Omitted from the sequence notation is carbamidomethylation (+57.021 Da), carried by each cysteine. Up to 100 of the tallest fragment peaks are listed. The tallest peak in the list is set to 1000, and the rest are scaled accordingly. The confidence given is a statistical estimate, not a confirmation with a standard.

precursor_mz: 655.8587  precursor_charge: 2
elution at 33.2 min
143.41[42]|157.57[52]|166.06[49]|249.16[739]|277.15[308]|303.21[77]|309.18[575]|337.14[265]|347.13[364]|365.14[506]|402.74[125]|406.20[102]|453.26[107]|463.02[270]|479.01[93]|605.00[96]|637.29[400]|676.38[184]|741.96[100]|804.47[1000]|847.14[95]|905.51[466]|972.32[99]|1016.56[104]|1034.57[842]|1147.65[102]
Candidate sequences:
- YLETPQYLRK 99%
Mods: none; Matched intensity: 55%; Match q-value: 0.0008; Stretches of unproven order: P5-L8, R9-K10
Fragment assignments:
a2	249.16
b2	277.15
y2	303.21
y6²⁺	402.74
b3	406.20
y7²⁺	453.26
y6	804.47
y7	905.51
y8-H2O	1016.56
y8	1034.57
y9	1147.65

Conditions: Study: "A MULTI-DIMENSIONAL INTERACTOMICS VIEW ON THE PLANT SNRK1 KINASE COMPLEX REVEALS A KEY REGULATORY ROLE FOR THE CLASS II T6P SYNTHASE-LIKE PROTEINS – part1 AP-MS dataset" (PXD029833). Sample species: Arabidopsis thaliana. Cleaved with trypsin.